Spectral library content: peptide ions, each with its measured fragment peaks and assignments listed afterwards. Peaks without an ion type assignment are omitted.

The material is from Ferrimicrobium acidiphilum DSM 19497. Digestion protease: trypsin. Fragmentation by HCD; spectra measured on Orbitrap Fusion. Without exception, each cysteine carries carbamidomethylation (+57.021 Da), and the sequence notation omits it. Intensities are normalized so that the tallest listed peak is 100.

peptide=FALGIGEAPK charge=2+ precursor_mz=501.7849
120.081 74 imm F
129.102 32 y1-18
191.118 42 a2
219.113 49 b2
244.166 16 y2
307.679 3 y6^2
315.203 7 y3
332.196 4 b3
389.221 8 b4
392.732 12 y8^2
614.353 18 y6
671.374 89 y7
784.458 100 y8
855.497 28 y9
Est. probability: 0.99

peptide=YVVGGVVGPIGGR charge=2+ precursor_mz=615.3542
136.075 17 imm Y
157.098 1 internal VG
171.148 1 internal VV-28
199.143 2 internal VV
214.119 4 internal VGG
235.144 56 a2
263.139 47 b2
289.162 4 y3
313.187 12 internal VVGG
362.208 7 b3
367.232 2 internal VGPI
419.226 3 b4
448.255 4 a5
476.251 12 b5
484.289 10 y11^2
499.300 14 y5
547.324 8 a6
556.321 53 y6
575.317 12 b6
655.390 63 y7
674.386 4 b7
731.411 3 b8
754.456 10 y8
811.479 25 y9
868.501 90 y10
967.568 100 y11
Est. probability: 0.99

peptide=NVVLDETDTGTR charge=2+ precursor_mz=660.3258
186.124 56 a2
214.119 48 b2
313.188 25 b3
434.237 17 y4
650.312 15 y6
779.356 27 y7
894.383 66 y8
989.449 8 y9-18
1007.468 100 y9
1106.537 86 y10
Est. probability: 0.99

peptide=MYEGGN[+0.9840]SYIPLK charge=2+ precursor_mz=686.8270
129.102 3 y1-18
136.075 8 imm Y
147.112 5 y1
260.195 4 y2
265.118 4 internal YE-28
267.116 94 a2
293.113 11 internal YE
295.111 36 b2
357.250 77 y3
424.151 9 b3
470.336 6 y4
621.299 6 y11^2
720.431 13 y6
835.459 15 y7
892.480 13 y8
949.501 86 y9
1016.400 6 b9
1060.530 17 y10-18
1078.543 100 y10
1241.610 20 y11
Est. probability: 0.99